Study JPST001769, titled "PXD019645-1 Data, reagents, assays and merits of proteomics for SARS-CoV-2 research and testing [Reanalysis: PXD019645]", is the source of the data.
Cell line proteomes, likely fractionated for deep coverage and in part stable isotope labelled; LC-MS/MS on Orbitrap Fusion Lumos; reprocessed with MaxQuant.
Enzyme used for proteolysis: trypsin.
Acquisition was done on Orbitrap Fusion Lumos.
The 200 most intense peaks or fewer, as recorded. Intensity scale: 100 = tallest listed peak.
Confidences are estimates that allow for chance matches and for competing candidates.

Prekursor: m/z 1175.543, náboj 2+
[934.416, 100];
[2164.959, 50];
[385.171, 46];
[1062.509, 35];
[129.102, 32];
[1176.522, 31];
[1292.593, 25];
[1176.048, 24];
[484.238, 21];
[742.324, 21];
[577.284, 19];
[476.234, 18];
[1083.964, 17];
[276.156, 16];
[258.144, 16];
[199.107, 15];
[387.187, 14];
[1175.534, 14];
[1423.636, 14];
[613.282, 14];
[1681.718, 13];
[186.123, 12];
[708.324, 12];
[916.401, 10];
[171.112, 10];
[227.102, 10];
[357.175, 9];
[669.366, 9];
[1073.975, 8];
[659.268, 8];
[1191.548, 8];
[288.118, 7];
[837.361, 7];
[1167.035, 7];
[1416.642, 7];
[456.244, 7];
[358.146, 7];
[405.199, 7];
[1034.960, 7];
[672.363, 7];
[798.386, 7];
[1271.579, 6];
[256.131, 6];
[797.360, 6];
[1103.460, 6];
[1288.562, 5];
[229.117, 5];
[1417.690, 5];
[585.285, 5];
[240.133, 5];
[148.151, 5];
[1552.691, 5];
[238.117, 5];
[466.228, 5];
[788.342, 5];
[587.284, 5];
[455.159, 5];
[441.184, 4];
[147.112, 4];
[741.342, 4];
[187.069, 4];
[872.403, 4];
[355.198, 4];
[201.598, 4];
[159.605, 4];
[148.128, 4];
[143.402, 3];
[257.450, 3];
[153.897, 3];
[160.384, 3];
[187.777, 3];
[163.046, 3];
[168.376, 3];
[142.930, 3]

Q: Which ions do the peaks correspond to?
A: y1-H2O at 129.102 | y1 at 147.112 | PT-CO internal at 171.112 | b2 at 186.123 | GE internal at 187.069 | PT internal at 199.107 | PE internal at 227.102 | EV internal at 229.117 | PTG-H2O internal at 238.117 | PTG internal at 256.131 | y2-H2O at 258.144 | y2 at 276.156 | TGE internal at 288.118 | EKP internal at 355.198 | PTGE internal at 385.171 | y3-H2O at 387.187 | y3 at 405.199 | TEKP internal at 456.244 | y4 at 476.234 | EKPE internal at 484.238 | y5 at 577.284 | y10-H2O^2 at 587.284 | PTGEVE internal at 613.282 | PEMTAE internal at 659.268 | b7 at 669.366 | y6 at 708.324 | b8 at 798.386 | y7 at 837.361 | y8-H2O at 916.401 | y8 at 934.416 | y9 at 1062.509 | y19-H2O^2 at 1073.975 | p-NH3^2 at 1167.035 | p^2 at 1175.534 | y10 at 1191.548 | b12 at 1288.562 | y11 at 1292.593 | b13 at 1416.642 | y12 at 1423.636 | y13 at 1552.691 | y14 at 1681.718 | y19 at 2164.959

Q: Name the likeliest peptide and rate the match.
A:
1. GKPTGEVEEMTEKPEMTAEEK (confidence 99%)

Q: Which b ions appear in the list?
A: b2, b7, b8, b12 and b13.

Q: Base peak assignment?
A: The peak at m/z 934.416 is assigned to y8, which represents the last 8 residues (PEMTAEEK), charge 1+.

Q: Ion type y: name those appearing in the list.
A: y1, y2, y3, y4, y5, y6, y7, y8, y9, y10, y11, y12, y13, y14 and y19.

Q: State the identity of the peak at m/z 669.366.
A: The annotation at m/z 669.366 is b7, which stands for the first 7 residues (GKPTGEV), charge 1+.